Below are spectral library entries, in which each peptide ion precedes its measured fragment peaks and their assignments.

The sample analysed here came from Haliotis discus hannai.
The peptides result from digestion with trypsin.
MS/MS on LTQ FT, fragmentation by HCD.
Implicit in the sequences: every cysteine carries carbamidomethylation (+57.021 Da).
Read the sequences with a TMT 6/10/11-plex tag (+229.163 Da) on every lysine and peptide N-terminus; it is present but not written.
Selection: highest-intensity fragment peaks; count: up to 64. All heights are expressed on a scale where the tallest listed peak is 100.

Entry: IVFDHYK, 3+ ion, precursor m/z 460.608
• 120.081	18 immonium F
• 136.076	18 immonium Y
• 143.118	3
• 157.133	3
• 171.112	3
• 175.119	7
• 176.159	4
• 188.159	6
• 207.087	2
• 216.255	23
• 216.264	10
• 218.150	3
• 225.098	5 int(DH-CO)
• 229.166	2
• 230.170	74 intact tag
• 236.066	5
• 248.180	24
• 253.093	5 int(DH)
• 273.134	6 int(HY-CO)
• 299.192	2
• 301.129	5 int(HY)
• 301.836	3
• 301.849	3
• 315.247	2
• 315.259	23 a(1)
• 331.254	2
• 338.702	9 y(3)++
• 343.254	48 b(1)
• 354.156	2
• 359.249	3 y(1)-NH3
• 375.272	4
• 376.275	82 y(1)
• 381.211	4
• 384.187	2
• 389.241	3
• 398.239	10
• 400.160	4 int(FDH)
• 401.213	6
• 407.244	3
• 412.237	3 b(5)-H2O++
• 414.327	4 a(2)
• 421.242	9 b(5)++
• 431.247	2
• 442.322	48 b(2)
• 442.345	2
• 489.294	2
• 500.283	3
• 538.335	4
• 539.338	100 y(2)
• 539.371	3
• 544.810	5
• 561.395	3 a(3)
• 589.390	14 b(3)
• 606.416	4
• 632.432	4
• 676.397	7 y(3)
• 703.413	3
• 704.417	99 b(4)
• 705.374	3
• 791.426	2 y(4)
• 813.484	3 a(5)
• 823.463	4 b(5)-H2O
• 841.476	3 b(5)
• 938.490	2 y(5)
Assignment confidence: 0.99

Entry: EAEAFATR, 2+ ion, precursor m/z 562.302
• 120.081	28 immonium F
• 136.076	8
• 157.108	4 y(1)-H2O
• 158.092	25 y(1)-NH3
• 173.092	6 int(AT)
• 173.128	7
• 173.150	6
• 175.119	66 y(1)
• 176.160	6
• 185.092	4
• 186.153	6
• 188.159	9
• 201.087	6 int(AE)
• 201.123	5
• 219.113	5 int(AF)
• 230.170	100 intact tag
• 247.197	4
• 248.181	57
• 259.140	16 y(2)-NH3
• 272.124	5 int(AEA)
• 276.167	5 y(2)
• 287.192	5
• 288.203	5
• 301.207	4
• 301.839	7
• 312.167	6
• 320.172	5
• 323.234	4
• 330.176	8 y(3)-NH3
• 331.217	15 a(1)
• 347.204	4 y(3)
• 348.167	6
• 358.229	4
• 359.213	18 b(1)
• 376.275	33
• 402.255	4 a(2)
• 430.250	14 b(2)
• 431.237	6
• 433.297	7
• 447.312	9
• 489.361	4
• 497.766	19
• 505.298	4
• 531.299	6 a(3)
• 548.290	5
• 553.798	4
• 559.292	35 b(3)
• 565.281	5
• 565.310	22 y(5)
• 630.329	55 b(4)
• 679.323	8
• 694.352	5 y(6)
• 749.401	12 a(5)
• 765.390	18 y(7)
• 777.397	36 b(5)
• 837.397	4
• 839.402	6
• 848.434	12 b(6)
• 894.426	7
• 948.441	6
• 951.454	5
• 965.469	25
• 966.467	37
• 968.479	25
Assignment confidence: 0.99